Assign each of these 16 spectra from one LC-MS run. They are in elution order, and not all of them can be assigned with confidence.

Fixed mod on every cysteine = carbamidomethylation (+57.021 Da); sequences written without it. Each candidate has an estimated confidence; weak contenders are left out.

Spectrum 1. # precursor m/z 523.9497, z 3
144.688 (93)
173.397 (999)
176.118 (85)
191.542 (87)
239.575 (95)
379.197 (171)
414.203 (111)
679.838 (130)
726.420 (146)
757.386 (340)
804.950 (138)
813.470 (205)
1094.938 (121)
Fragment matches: y7²⁺ = 379.197 | y8-NH3²⁺ = 414.203 | b7 = 726.420 | y7 = 757.386 | b8 = 813.470
Possible peptides:
* RVLAGTQSPEAGEVR: possible
Neutral mass: 1568.827 Da

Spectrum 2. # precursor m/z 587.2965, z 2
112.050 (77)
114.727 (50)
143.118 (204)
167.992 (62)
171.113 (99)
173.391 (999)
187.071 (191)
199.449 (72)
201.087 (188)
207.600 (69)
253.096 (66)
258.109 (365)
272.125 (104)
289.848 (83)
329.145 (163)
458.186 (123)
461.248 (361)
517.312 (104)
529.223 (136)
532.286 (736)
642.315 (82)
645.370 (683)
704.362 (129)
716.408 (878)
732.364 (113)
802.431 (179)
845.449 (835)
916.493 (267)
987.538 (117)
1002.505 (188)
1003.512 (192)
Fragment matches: b2 = 187.071 | int(AE) = 201.087 | b3 = 258.109 | int(AAE) = 272.125 | b4 = 329.145 | b5 = 458.186 | y4 = 461.248 | b6 = 529.223 | y5 = 532.286 | b7 = 642.315 | y6 = 645.370 | y7 = 716.408 | y8 = 845.449 | y9 = 916.493 | y10 = 987.538
Possible peptides:
* ADAAEALASAQR: confident
Formula: C47H80N16O19
Mass error: -0.1 ppm
Taxon: Ferrimicrobium acidiphilum
Neutral mass: 1172.578 Da
Stretches of unproven order: A1-D2, S9-R12

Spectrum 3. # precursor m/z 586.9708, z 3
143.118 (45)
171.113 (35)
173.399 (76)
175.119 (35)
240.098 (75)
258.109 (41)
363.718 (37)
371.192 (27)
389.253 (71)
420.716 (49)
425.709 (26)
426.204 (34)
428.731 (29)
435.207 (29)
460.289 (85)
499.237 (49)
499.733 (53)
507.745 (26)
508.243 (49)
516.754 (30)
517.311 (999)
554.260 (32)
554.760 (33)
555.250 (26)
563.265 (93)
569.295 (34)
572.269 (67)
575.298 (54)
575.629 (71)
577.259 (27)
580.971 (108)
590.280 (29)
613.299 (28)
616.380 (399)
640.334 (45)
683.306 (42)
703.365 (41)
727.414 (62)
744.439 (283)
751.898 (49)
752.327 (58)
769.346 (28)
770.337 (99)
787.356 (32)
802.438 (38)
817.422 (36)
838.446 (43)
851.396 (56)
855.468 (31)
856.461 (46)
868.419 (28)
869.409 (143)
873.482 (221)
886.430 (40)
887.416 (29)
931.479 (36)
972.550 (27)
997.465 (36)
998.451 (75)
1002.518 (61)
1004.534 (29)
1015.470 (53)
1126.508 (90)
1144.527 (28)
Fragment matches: y1 = 175.119 | b2-H2O = 240.098 | b2 = 258.109 | y7-H2O²⁺ = 363.718 | y3 = 389.253 | y8-NH3²⁺ = 428.731 | b8-NH3²⁺ = 435.207 | y4 = 460.289 | b9-H2O²⁺ = 499.237 | b9²⁺ = 508.243 | y5 = 517.311 | b5-H2O = 554.260 | b10-H2O²⁺ = 563.265 | b5 = 572.269 | p-H2O³⁺ = 580.971 | y6 = 616.380 | b6-NH3 = 683.306 | y7-NH3 = 727.414 | y7 = 744.439 | b7-H2O = 769.346 | b7-NH3 = 770.337 | b7 = 787.356 | y8-H2O = 855.468 | y8-NH3 = 856.461 | b8-H2O = 868.419 | b8-NH3 = 869.409 | y8 = 873.482 | b8 = 886.430 | y9 = 972.550 | b9-H2O = 997.465 | b9-NH3 = 998.451 | b9 = 1015.470 | b10-NH3 = 1126.508
Possible peptides:
* QQ[+0.9840]AKDQSVEQVGATLR: likely
* QQAKDQ[+0.9840]SVEQVGATLR: unlikely
Taxon: Ferrimicrobium acidiphilum
Neutral mass: 1757.891 Da

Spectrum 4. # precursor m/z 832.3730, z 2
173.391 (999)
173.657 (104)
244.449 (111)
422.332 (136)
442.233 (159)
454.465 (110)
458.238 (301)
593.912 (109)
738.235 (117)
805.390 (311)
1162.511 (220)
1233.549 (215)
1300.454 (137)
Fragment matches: y4 = 458.238 | y7 = 805.390 | y11 = 1162.511 | y12 = 1233.549
Possible peptides:
* DMALADAGNPSYPADR: probable
Formula: C69H106N20O26S
Mass error: +0.4 ppm
Taxon: Ferrimicrobium acidiphilum
Neutral mass: 1662.731 Da
Stretches of unproven order: D1-L4, D6-N9, P10-Y12, P13-R16

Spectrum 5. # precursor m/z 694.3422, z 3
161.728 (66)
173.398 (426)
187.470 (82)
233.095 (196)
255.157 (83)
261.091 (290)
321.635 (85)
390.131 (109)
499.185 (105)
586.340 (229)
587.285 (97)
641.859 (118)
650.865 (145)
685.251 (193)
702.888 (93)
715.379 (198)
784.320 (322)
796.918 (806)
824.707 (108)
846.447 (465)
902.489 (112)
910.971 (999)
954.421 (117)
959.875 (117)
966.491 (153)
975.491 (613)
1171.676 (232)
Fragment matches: a2 = 233.095 | b2 = 261.091 | b3 = 390.131 | y10²⁺ = 586.340 | y11-H2O²⁺ = 641.859 | y11²⁺ = 650.865 | y12²⁺ = 715.379 | y13²⁺ = 796.918 | y14²⁺ = 846.447 | y15²⁺ = 910.971 | y16-H2O²⁺ = 966.491 | y16²⁺ = 975.491 | y10 = 1171.676
Possible peptides:
* MQ[+0.9840]EVYQ[+0.9840]EPIKESLVTER: probable
Formula: C90H145N21O33S
Mass error: +0.6 ppm
Taxon: Ferrimicrobium acidiphilum
Neutral mass: 2080.005 Da
Stretches of unproven order: P8-R17

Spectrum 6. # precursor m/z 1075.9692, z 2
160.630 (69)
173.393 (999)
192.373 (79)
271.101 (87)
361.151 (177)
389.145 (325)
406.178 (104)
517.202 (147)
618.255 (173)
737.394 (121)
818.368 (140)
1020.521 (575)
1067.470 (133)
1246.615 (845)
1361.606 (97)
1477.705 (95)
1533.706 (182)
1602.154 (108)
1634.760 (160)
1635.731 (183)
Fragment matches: a4 = 361.151 | b4 = 389.145 | b5 = 517.202 | b6 = 618.255 | y5 = 737.394 | y8 = 1020.521 | p-NH3²⁺ = 1067.470 | y10 = 1246.615 | y13 = 1533.706 | y14 = 1634.760
Possible peptides:
* AN[-17.0265]GYQTGDDPEPGEWKEFK: unlikely
* ANGYQ[-17.0265]TGDDPEPGEWKEFK: unlikely
Neutral mass: 2149.924 Da

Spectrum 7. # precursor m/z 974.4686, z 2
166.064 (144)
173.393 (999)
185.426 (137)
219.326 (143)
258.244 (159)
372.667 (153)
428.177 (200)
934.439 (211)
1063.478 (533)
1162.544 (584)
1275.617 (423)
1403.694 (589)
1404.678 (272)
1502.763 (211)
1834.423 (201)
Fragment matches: b4-H2O = 428.177 | y7 = 934.439 | y8 = 1063.478 | y9 = 1162.544 | y10 = 1275.617 | y11 = 1403.694 | y12 = 1502.763
Possible peptides:
* ESTQVQLVELQEEMER: probable
Formula: C80H134N22O32S
Mass error: -1.5 ppm
Taxon: Ferrimicrobium acidiphilum
Neutral mass: 1946.923 Da
Stretches of unproven order: E1-Q4, L10-R16

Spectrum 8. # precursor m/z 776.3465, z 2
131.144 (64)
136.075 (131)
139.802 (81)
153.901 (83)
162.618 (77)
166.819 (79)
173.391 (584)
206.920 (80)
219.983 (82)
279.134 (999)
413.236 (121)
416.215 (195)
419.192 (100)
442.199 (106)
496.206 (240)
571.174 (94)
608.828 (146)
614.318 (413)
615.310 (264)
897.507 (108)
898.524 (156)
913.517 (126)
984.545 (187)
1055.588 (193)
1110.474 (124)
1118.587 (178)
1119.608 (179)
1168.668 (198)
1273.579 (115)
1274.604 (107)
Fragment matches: imm Y = 136.075 | y2 = 279.134 | b4 = 413.236 | y3 = 442.199 | int(PDPAD) = 496.206 | b6 = 615.310 | b11 = 1110.474 | b12 = 1273.579
Possible peptides:
* LDIASDPDPADYPY: likely
Neutral mass: 1550.678 Da

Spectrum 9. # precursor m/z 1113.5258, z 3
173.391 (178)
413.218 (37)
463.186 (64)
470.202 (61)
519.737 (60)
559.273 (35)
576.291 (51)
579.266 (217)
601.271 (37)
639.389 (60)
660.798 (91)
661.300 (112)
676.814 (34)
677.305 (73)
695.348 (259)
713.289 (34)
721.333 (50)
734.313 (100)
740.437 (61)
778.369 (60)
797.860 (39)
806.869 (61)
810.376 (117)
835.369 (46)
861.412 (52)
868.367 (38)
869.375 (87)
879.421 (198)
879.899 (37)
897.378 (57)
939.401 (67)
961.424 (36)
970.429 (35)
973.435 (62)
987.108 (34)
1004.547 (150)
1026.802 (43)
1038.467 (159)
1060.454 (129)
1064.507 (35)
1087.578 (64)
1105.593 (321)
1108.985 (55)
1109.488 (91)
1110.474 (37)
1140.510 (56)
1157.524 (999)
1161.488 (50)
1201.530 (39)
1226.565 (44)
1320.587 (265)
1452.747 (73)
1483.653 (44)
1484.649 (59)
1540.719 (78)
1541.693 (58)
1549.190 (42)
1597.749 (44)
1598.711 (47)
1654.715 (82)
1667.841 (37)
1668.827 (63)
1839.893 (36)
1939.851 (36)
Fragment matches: y10²⁺ = 579.266 | b11-H2O = 1140.510 | y10 = 1157.524
Possible peptides:
* IGPM[+15.9949]AWGSQN[+0.9840]VVFLGEDLLHSSDYSDRTAR: unlikely
* IGPM[+15.9949]AWGSQ[+0.9840]NVVFLGEDLLHSSDYSDRTAR: unlikely
Neutral mass: 3337.556 Da

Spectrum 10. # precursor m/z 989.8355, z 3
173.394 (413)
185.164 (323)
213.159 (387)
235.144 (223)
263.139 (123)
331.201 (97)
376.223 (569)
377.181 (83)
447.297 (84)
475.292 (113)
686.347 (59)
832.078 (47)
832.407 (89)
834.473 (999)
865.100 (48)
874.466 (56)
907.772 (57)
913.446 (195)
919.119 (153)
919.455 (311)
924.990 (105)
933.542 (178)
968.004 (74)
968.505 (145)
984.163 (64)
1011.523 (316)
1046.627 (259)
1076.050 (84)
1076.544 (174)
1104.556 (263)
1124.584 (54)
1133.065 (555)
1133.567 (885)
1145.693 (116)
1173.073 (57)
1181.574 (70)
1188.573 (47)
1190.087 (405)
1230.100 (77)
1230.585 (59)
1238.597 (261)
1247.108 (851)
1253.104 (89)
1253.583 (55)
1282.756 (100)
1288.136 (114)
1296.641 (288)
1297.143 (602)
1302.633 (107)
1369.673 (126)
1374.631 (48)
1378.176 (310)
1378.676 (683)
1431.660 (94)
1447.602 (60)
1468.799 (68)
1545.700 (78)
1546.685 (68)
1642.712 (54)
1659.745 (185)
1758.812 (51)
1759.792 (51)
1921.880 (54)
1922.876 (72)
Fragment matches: a2 = 185.164 | b2 = 213.159 | int(YV-CO) = 235.144 | int(YV) = 263.139 | b3 = 376.223 | int(YVN) = 377.181 | a4 = 447.297 | b4 = 475.292 | b6-NH3 = 686.347 | y7 = 834.473 | y25³⁺ = 919.119 | y25³⁺ 13C = 919.455 | y8 = 933.542 | y17²⁺ = 968.004 | y17²⁺ 13C = 968.505 | p-NH3³⁺ = 984.163 | y18²⁺ = 1011.523 | y9 = 1046.627 | y19²⁺ = 1076.050 | y19²⁺ 13C = 1076.544 | y20²⁺ = 1104.556 | y21²⁺ = 1133.065 | y21²⁺ 13C = 1133.567 | y10 = 1145.693 | y22-NH3²⁺ = 1181.574 | y22²⁺ = 1190.087 | y23-NH3²⁺ = 1238.597 | y23²⁺ = 1247.108 | y11 = 1282.756 | y24-NH3²⁺ = 1288.136 | y24²⁺ = 1296.641 | y24²⁺ 13C = 1297.143 | y25-NH3²⁺ = 1369.673 | y25²⁺ = 1378.176 | y25²⁺ 13C = 1378.676 | b18 = 1921.880 | b18 13C = 1922.876
Possible peptides:
* VIYVNNGGESSTFMADHVLVPLNSYIK: confident
Formula: C134H207N33O41S
Mass error: -0.0 ppm
Taxon: Ferrimicrobium acidiphilum
Neutral mass: 2966.485 Da
Stretches of unproven order: V1-I2, S11-D16, P21-K27

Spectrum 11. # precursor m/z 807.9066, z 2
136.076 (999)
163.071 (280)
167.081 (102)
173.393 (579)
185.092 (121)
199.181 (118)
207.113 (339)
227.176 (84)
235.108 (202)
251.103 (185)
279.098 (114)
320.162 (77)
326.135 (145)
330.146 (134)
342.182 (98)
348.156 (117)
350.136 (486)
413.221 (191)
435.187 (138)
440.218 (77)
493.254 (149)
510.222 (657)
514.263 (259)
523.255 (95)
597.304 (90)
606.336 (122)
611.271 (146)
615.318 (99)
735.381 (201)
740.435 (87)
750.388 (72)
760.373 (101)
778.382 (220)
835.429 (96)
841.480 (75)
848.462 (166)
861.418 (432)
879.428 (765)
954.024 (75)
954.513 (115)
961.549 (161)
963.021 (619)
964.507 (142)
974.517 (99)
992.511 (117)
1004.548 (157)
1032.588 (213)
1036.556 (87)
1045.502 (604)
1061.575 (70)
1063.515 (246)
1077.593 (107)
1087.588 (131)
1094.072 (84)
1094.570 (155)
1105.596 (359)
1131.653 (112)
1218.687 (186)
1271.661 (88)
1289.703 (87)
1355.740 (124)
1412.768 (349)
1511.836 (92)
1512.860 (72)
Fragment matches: imm Y = 136.076 | y2 = 163.071 | a2 = 199.181 | b2 = 227.176 | int(FAT) = 320.162 | y3 = 326.135 | int(PSY-H2O) = 330.146 | int(PPF) = 342.182 | int(PSY) = 348.156 | int(PPFA) = 413.221 | int(PSYS) = 435.187 | y5 = 510.222 | y6 = 611.271 | int(PPFATT) = 615.318 | b7 = 740.435 | b8 = 841.480 | b9 = 1004.548 | b10-H2O = 1087.588 | b10 = 1105.596 | b12-H2O = 1271.661
Possible peptides:
* LLPPFATTYTPSYSG: confident
Formula: C77H111N15O23
Mass error: +0.6 ppm
Taxon: Ferrimicrobium acidiphilum
Neutral mass: 1613.799 Da
Stretches of unproven order: P3-T7, P11-S12, S14-G15

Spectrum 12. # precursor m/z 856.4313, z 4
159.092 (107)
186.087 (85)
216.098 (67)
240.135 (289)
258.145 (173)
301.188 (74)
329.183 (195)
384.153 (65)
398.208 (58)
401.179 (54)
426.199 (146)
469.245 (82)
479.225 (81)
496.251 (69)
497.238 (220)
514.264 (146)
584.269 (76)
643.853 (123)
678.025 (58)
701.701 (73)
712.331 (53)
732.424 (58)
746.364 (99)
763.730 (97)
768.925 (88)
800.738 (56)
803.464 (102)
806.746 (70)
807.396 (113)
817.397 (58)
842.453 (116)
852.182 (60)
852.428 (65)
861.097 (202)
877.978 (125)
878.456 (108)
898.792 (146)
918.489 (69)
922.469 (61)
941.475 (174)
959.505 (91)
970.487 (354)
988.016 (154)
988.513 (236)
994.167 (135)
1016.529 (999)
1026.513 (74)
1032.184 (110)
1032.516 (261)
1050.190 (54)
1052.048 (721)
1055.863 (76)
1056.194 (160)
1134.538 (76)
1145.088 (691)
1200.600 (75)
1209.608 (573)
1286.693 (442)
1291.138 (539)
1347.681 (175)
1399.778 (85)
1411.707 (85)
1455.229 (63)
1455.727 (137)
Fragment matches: imm W = 159.092 | int(AN) = 186.087 | int(ASG) = 216.098 | b3-H2O = 240.135 | b3 = 258.145 | a4 = 301.188 | b4 = 329.183 | b5-NH3 = 426.199 | b6-H2O = 496.251 | b6-NH3 = 497.238 | b6 = 514.264 | b7-NH3 = 584.269 | y13²⁺ = 643.853 | y20³⁺ = 678.025 | y21³⁺ = 701.701 | b9-NH3 = 712.331 | y7 = 732.424 | y22³⁺ = 763.730 | y15²⁺ = 768.925 | y8 = 803.464 | y23³⁺ = 806.746 | p-NH3⁴⁺ = 852.182 | p-NH3⁴⁺ 13C = 852.428 | y24³⁺ = 861.097 | y17²⁺ = 877.978 | y25³⁺ = 898.792 | y9 = 918.489 | y26³⁺ = 922.469 | y27³⁺ = 941.475 | y18²⁺ = 959.505 | y28³⁺ = 970.487 | y19²⁺ = 988.016 | y19²⁺ 13C = 988.513 | y29³⁺ = 994.167 | y20²⁺ = 1016.529 | y30³⁺ = 1032.184 | y30³⁺ 13C = 1032.516 | y21²⁺ = 1052.048 | y31³⁺ = 1055.863 | y31³⁺ 13C = 1056.194 | b12 = 1134.538 | y22²⁺ = 1145.088 | y23-H2O²⁺ = 1200.600 | y23²⁺ = 1209.608 | y13 = 1286.693 | y24²⁺ = 1291.138 | y25²⁺ = 1347.681 | y14 = 1399.778 | y27²⁺ = 1411.707 | y28²⁺ = 1455.229 | y28²⁺ 13C = 1455.727
Possible peptides:
* GSIANASGALYEWAGGYAFHLPTVADAGKIEASK: confident
Formula: C155H232N40O48
Mass error: +0.5 ppm
Taxon: Ferrimicrobium acidiphilum
Neutral mass: 3421.696 Da
Stretches of unproven order: G1-I3, A18-F19, P22-A25, G28-K34

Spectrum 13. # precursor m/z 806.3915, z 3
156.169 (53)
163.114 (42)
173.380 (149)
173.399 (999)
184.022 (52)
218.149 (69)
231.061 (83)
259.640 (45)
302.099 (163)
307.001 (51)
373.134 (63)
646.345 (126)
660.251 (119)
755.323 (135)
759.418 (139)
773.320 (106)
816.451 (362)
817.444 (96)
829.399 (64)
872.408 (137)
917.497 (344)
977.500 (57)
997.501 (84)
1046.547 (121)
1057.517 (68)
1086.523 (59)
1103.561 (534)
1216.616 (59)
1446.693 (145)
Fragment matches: y2 = 218.149 | b2 = 231.061 | b3 = 302.099 | b4 = 373.134 | y6 = 646.345 | b7 = 660.251 | b8-H2O = 755.323 | y7 = 759.418 | b8 = 773.320 | y8 = 816.451 | b9 = 872.408 | y9 = 917.497 | y10 = 1046.547 | y11-NH3 = 1086.523 | y11 = 1103.561 | y14 = 1446.693
Possible peptides:
* DDAAADTIVVDDLGETGLEDAIAK: confident
Formula: C101H165N25O43
Mass error: +1.4 ppm
Taxon: Ferrimicrobium acidiphilum
Neutral mass: 2416.153 Da
Stretches of unproven order: A5-T7, D11-L13, E19-I22, A23-K24

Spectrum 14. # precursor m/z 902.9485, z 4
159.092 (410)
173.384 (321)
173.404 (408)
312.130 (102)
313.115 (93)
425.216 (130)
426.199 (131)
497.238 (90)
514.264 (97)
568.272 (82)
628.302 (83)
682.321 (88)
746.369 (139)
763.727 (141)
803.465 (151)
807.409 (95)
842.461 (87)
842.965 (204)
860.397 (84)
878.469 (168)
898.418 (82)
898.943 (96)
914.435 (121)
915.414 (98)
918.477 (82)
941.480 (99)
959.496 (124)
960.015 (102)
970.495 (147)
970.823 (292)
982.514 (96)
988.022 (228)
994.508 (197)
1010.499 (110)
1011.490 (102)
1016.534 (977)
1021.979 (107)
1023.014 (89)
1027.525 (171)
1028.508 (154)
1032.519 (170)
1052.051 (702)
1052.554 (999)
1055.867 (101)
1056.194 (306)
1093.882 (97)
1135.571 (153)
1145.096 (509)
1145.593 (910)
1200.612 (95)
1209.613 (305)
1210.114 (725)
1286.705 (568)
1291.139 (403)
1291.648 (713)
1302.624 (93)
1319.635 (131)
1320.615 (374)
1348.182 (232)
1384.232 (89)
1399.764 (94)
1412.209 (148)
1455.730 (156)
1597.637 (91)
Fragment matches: none
Possible peptides: no reliable match
Neutral mass: 3607.765 Da

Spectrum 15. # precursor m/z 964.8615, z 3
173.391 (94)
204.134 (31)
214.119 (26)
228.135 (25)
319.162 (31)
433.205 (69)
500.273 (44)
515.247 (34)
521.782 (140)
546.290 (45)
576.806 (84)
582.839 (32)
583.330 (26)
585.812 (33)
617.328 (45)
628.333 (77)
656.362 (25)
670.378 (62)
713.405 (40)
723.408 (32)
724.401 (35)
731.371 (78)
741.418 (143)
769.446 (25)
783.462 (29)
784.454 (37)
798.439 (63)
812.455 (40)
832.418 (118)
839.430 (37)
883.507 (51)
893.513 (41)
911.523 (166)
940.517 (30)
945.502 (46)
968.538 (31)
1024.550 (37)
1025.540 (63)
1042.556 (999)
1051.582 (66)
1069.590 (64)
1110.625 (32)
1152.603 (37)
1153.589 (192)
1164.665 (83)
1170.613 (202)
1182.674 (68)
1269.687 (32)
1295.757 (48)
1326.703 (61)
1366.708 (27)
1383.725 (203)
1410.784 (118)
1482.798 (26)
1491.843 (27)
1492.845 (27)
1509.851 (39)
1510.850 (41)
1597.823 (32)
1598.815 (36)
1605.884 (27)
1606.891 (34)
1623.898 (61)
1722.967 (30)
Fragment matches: y2 = 204.134 | int(VGG) = 214.119 | int(VQ) = 228.135 | y3 = 319.162 | y4 = 433.205 | b5 = 515.247 | y10²⁺ = 521.782 | y5 = 546.290 | y11-H2O²⁺ = 576.806 | y11²⁺ = 585.812 | y6 = 617.328 | b6 = 628.333 | b7-H2O = 723.408 | y7 = 731.371 | b7 = 741.418 | b8 = 798.439 | y8 = 832.418 | b9-H2O = 893.513 | b9 = 911.523 | y9 = 945.502 | b10 = 968.538 | y10-H2O = 1024.550 | y10 = 1042.556 | b11-H2O = 1051.582 | b11 = 1069.590 | y11-H2O = 1152.603 | y11-NH3 = 1153.589 | b12-H2O = 1164.665 | y11 = 1170.613 | b12 = 1182.674 | y12 = 1269.687 | b13 = 1295.757 | y13 = 1326.703 | y14-NH3 = 1366.708 | y14 = 1383.725 | b14 = 1410.784 | y15 = 1482.798 | b15-H2O = 1491.843 | b15-H2O 13C = 1492.845 | b15 = 1509.851 | b15 13C = 1510.850 | y16 = 1597.823 | y16 13C = 1598.815 | b17-H2O = 1605.884 | b17-H2O 13C = 1606.891 | b17 = 1623.898 | b18 = 1722.967
Possible peptides:
* LGQSQ[+0.9840]LLGLGTILDVGGVQPLTNALNDGK: possible
* LGQ[+0.9840]SQLLGLGTILDVGGVQPLTNALNDGK: possible
Taxon: Ferrimicrobium acidiphilum
Neutral mass: 2891.563 Da

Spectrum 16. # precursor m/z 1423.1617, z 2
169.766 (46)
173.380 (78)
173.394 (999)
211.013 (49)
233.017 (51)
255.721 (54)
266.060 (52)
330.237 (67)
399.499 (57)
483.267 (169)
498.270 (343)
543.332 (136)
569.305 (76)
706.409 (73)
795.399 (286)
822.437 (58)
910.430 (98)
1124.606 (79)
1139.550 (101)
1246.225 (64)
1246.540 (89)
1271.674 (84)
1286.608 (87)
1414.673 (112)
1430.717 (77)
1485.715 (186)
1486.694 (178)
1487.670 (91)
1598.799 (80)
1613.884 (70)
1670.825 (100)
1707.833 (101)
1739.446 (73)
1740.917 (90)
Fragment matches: y4 = 498.270 | y5 = 569.305 | y7 = 795.399 | y8 = 910.430 | y12 = 1414.673 | y13 = 1485.715 | y14 = 1598.799
Possible peptides:
* TDQLTEEELDALAEFLDDPEAPPER as its M+2 isotope: probable
Formula: C122H187N29O49
Taxon: Ferrimicrobium acidiphilum
Neutral mass: 2844.309 Da (M+2 peak)
Stretches of unproven order: T1-A11, E14-D17, P19-E20, P22-R25

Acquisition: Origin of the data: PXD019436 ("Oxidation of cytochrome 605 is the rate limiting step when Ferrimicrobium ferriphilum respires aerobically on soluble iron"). Taxon: Ferrimicrobium acidiphilum DSM 19497. Conditions of this sample: run type: fraction series; strain: DSM 19497; material: cells; fraction: basic reverse phase fraction 04. The digestion used trypsin. Note that the data were acquired on Orbitrap Fusion with HCD fragmentation.